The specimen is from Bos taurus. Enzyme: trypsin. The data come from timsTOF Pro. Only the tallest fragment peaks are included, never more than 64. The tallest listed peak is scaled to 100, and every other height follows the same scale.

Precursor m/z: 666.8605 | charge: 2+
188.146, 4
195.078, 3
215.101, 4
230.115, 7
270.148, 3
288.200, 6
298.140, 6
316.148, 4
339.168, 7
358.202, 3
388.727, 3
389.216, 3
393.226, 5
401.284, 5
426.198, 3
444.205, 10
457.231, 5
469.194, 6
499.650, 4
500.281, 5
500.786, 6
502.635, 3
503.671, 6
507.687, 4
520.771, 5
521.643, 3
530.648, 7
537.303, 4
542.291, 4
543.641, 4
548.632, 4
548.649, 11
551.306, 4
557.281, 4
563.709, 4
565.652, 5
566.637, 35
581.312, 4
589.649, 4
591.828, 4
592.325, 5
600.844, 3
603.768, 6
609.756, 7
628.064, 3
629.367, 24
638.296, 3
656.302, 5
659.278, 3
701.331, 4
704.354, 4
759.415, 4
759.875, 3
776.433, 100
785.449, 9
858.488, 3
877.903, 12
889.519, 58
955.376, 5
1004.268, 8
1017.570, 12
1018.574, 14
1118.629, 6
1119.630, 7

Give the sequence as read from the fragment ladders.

The precursor is at m/z 666.8605, its charge is 2+, and its neutral mass is 1331.706 Da.

With water plus a proton (19.018) as the starting point, the y ladder from the C-terminus reads:
y2 288.200: +269.182 = a gap that may be L/I + R (this step gives no order)
y3 401.284: +113.084 = L/I
y5 629.367: +228.083 = a gap that may be M + P, or N + N (this step gives no order)
y6 776.433: +147.066 = F
y7 889.519: +113.086 = L/I
y8 1017.570: +128.051 = Q
y9 1118.629: +101.059 = T
From: last y ion; to: whole peptide (MH+); difference: 214.08 = a gap that may be D + V (this step gives no order)

Here is the b series, read from the N-terminus and starting from a proton (1.007):
b2 215.101: +214.094 = a gap that may be D + V (this step gives no order)
b3 316.148: +101.047 = T
b4 444.205: +128.057 = Q
b6 704.354: +260.149 = a gap that may be F + L/I (this step gives no order)

Partial sequence: [gap 214.094]TQLF[gap 228.083]L[gap 269.182]. L is written for L/I.

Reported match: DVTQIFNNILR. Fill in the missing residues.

214.094 Da is DV, whose residues add up to 214.095.
228.083 Da is NN, whose residues add up to 228.086.
269.182 Da is LR, whose residues add up to 269.185.
Whole peptide: calculated 1331.720 Da, measured 1331.706.

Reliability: 99%
Peak labels: 215.101 b2, 288.200 y2, 298.140 b3-H2O, 316.148 b3, 389.216 QIF internal, 401.284 y3, 426.198 b4-H2O, 444.205 b4, 551.306 y9-NH3^2, 629.367 y5, 704.354 b6, 759.415 y6-NH3, 776.433 y6, 889.519 y7, 1017.570 y8, 1018.574 y8 iso1, 1118.629 y9, 1119.630 y9 iso1